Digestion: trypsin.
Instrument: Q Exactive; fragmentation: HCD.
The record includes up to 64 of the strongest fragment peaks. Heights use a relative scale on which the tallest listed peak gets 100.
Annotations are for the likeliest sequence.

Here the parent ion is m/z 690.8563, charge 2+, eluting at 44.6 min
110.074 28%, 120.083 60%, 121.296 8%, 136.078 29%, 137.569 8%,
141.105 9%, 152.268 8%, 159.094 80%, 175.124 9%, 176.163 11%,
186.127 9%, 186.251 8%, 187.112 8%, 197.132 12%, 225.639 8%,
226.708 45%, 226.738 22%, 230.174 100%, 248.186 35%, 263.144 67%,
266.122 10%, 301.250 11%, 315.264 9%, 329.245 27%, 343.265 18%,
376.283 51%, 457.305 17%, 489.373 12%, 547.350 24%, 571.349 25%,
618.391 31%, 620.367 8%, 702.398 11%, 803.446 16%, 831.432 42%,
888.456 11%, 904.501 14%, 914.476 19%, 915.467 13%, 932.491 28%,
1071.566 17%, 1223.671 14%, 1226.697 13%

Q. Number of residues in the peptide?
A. The peptide has 9 residues.

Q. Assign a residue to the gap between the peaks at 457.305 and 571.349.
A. Gap of 114.044 observed, consistent with residue mass 114.043 for asparagine (N).

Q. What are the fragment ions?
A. {"263.144": "y2", "329.245": "b1", "457.305": "b2", "571.349": "b3", "702.398": "b4", "831.432": "b5", "932.491": "b6", "914.476": "b6-H2O", "915.467": "b6-NH3", "301.250": "a1", "803.446": "a5", "904.501": "a6", "120.083": "imm(F)", "159.094": "imm(W)", "230.174": "tag ion"}

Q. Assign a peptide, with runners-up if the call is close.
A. [TMT6plex]-VQNMETWPF
Probability correct: 99%
Also possible: none

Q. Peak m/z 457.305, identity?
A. m/z 457.305, ion b2, the first 2 residues (VQ), charge 1+.

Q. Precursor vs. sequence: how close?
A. Referenced to the computed m/z of 690.8446, the error is +16.9 ppm.